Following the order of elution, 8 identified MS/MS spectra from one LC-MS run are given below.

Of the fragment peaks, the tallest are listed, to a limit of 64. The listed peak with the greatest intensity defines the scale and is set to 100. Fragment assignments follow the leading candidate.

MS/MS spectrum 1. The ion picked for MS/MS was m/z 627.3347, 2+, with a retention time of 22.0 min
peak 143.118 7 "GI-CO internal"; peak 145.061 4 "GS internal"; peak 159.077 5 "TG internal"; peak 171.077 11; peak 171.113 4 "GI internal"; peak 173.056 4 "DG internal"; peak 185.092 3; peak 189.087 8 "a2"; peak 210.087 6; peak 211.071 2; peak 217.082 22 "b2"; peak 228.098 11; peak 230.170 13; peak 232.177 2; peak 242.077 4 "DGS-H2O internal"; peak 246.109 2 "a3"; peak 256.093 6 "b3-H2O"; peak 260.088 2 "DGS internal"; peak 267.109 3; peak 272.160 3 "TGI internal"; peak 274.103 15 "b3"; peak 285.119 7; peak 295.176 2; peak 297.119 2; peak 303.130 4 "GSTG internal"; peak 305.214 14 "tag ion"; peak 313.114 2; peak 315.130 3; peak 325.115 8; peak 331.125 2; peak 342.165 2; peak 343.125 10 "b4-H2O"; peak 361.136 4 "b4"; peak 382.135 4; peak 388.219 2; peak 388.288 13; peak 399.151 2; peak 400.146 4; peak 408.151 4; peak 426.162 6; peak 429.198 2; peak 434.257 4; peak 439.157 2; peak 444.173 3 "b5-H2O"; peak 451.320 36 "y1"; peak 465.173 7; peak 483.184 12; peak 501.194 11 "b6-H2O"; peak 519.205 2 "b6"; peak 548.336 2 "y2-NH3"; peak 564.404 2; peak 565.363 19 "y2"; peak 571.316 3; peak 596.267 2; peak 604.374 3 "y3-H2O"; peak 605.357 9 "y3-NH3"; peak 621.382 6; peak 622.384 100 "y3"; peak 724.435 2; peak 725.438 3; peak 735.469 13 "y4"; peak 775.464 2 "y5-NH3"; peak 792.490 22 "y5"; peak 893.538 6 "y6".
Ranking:
- TDGSTGIGNK(tmtpro) (confidence 99%)

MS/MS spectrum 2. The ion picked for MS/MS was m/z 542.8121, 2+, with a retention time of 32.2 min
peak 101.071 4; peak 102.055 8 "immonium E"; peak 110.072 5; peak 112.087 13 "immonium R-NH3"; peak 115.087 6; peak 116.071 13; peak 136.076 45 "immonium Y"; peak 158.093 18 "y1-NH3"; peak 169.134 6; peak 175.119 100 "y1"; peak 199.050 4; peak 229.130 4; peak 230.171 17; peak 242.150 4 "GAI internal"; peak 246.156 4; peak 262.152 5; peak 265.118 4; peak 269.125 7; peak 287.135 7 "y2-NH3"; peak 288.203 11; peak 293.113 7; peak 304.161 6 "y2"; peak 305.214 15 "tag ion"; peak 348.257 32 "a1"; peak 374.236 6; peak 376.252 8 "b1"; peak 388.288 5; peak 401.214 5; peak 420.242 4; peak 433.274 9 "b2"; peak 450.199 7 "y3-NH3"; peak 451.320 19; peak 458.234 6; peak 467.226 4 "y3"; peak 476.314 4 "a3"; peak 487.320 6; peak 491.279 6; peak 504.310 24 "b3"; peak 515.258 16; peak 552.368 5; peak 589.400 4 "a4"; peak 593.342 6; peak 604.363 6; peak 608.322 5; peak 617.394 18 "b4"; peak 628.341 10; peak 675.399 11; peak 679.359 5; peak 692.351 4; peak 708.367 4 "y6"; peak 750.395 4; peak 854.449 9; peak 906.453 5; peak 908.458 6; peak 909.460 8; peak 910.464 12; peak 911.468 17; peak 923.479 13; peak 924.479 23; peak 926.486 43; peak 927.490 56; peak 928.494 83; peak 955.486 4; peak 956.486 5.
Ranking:
- (tmtpro)-AGAIYER isolated at M+1 (confidence 99%)

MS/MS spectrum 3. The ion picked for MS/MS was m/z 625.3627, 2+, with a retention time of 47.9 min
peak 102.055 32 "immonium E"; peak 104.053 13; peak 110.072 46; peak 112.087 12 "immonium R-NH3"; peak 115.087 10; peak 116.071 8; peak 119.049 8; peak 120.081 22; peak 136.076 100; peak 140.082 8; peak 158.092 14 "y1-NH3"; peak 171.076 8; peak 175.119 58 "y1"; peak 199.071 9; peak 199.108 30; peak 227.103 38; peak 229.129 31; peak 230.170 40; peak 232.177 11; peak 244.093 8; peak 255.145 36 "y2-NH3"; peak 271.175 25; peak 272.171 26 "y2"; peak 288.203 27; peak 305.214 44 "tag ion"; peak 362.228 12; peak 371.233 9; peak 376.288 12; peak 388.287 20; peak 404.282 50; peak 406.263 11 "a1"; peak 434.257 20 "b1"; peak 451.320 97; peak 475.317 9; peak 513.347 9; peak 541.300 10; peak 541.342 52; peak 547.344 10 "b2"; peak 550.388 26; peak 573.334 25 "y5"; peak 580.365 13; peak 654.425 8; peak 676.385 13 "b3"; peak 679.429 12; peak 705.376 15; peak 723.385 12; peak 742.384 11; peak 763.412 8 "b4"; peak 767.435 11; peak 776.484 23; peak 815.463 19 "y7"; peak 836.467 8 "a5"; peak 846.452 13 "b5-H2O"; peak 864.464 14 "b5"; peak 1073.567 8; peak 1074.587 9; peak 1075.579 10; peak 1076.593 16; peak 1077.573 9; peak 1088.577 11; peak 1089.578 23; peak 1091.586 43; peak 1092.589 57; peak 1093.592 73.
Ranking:
- (tmtpro)-ELESTLPR isolated at M+1 (confidence 99%)

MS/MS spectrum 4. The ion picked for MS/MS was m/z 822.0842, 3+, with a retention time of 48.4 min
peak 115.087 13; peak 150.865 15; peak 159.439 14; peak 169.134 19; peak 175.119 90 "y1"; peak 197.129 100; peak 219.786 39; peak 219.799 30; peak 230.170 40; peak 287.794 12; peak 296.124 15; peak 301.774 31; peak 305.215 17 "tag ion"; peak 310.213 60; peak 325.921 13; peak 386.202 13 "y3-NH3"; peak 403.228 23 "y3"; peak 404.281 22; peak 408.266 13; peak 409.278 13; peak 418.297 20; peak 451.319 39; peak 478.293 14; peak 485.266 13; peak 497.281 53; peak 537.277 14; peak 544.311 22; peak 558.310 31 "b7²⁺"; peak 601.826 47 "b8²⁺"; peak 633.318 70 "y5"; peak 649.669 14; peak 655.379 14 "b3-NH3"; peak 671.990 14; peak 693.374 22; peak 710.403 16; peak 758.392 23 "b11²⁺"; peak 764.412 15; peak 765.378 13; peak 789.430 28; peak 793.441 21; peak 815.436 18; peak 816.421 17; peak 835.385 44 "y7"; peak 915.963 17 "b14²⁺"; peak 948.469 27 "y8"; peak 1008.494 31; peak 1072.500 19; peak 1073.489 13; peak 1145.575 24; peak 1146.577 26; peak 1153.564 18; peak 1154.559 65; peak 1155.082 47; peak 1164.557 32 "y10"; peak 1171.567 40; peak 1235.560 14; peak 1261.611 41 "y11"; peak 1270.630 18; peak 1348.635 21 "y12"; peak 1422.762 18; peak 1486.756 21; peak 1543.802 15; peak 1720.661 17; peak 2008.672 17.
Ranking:
- (tmtpro)-RPNISNESPSELSDTELDR isolated at M+1 (confidence 90%)

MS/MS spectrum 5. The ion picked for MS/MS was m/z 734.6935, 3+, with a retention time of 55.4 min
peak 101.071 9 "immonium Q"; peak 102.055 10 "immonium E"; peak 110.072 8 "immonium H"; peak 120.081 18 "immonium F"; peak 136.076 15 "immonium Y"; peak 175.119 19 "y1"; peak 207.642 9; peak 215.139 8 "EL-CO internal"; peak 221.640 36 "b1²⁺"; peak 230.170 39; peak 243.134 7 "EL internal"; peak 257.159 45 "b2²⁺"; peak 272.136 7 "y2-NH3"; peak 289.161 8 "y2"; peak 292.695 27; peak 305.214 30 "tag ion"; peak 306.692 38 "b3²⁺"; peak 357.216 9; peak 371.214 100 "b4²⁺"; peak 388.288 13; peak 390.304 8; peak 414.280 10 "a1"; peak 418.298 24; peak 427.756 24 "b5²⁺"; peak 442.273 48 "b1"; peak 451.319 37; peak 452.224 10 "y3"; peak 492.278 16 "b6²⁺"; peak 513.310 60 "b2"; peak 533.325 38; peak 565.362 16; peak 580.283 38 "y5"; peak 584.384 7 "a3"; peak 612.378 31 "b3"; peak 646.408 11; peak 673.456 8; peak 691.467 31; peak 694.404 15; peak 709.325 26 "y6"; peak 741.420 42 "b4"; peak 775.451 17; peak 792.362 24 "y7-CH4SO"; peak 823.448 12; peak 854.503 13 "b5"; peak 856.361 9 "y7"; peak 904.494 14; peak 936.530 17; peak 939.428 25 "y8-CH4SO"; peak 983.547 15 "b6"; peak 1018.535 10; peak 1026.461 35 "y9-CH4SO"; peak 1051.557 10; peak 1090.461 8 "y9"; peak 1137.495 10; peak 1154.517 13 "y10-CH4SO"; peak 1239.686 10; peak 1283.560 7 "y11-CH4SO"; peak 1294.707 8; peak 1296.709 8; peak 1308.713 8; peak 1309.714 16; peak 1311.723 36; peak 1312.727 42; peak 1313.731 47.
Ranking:
- (tmtpro)-HAVELEQSFM(ox)EGAYNR isolated at M+1 (confidence 99%)

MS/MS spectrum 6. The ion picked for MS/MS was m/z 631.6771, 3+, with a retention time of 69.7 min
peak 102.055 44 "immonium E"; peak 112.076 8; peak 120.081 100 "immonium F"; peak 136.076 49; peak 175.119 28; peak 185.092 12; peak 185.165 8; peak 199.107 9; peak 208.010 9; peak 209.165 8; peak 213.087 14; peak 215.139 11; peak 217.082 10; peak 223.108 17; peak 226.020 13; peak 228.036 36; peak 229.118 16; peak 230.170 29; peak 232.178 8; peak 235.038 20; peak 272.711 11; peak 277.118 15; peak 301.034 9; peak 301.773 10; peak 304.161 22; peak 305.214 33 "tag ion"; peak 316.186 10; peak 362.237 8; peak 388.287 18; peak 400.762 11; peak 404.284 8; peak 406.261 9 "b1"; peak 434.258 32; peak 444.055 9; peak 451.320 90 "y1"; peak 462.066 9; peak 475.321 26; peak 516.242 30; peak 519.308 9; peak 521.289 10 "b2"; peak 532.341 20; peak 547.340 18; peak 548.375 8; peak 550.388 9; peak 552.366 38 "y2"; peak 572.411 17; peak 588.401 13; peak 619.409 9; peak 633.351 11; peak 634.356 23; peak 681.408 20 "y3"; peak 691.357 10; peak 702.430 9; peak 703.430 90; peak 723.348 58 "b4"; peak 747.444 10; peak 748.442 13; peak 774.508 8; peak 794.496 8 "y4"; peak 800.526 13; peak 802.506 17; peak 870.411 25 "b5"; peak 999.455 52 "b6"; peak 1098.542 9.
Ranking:
- (tmtpro)-TDSDFEVLETK(tmtpro) isolated at M+1 (confidence 99%)

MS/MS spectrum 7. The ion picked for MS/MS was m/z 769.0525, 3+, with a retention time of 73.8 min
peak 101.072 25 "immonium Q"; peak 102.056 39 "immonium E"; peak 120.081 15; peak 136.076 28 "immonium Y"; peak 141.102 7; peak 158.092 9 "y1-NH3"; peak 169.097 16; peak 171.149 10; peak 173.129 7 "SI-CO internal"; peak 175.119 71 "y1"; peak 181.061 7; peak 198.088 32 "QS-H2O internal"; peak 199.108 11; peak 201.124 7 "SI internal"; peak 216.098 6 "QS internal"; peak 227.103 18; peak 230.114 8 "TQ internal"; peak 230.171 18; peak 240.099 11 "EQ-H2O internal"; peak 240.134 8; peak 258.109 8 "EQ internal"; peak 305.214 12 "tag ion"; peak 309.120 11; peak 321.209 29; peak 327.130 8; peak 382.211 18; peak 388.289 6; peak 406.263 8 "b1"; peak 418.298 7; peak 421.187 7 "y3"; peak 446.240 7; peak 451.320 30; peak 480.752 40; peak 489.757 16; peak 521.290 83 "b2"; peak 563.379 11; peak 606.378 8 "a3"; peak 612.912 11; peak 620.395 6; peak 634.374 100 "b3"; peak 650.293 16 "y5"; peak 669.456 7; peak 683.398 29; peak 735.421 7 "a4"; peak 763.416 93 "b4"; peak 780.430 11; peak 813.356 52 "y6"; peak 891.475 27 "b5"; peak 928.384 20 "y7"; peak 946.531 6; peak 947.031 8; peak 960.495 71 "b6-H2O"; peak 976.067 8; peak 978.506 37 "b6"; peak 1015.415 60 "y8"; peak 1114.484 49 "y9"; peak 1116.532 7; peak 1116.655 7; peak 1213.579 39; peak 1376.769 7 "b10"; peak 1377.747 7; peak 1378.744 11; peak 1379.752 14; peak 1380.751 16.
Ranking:
- (tmtpro)-TDIEQSIVVSDYTQMDR isolated at M+1 (confidence 99%)

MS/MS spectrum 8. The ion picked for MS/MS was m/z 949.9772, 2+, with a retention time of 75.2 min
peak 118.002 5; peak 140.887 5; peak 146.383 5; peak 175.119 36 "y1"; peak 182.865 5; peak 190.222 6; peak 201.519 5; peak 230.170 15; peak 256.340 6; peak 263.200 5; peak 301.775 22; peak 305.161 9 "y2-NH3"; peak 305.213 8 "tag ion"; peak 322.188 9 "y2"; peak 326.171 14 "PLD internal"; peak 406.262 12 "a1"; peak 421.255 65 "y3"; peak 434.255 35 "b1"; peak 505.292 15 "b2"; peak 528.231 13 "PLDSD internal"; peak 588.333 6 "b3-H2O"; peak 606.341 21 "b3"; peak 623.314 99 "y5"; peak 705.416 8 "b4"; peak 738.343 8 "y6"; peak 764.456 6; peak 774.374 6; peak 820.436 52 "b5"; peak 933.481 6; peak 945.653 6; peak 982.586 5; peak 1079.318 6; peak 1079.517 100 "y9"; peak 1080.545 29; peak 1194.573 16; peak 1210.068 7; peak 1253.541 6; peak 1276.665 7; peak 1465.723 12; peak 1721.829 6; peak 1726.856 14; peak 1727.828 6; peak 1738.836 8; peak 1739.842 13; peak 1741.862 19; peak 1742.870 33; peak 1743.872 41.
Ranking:
- (tmtpro)-EATVDMPLDSDVFR (confidence 99%)

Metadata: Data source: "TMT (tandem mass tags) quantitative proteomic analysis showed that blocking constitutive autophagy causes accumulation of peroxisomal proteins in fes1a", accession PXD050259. The origin of the sample is Arabidopsis thaliana. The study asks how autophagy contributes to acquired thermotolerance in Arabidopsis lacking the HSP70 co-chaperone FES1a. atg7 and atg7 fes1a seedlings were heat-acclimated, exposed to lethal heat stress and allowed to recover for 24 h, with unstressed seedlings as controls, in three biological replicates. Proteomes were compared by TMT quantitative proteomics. Sample details: material: seedlings; medium: MS solid medium. The digestion used trypsin. The fragmentation method was HCD, and the measurements were made on Q Exactive HF.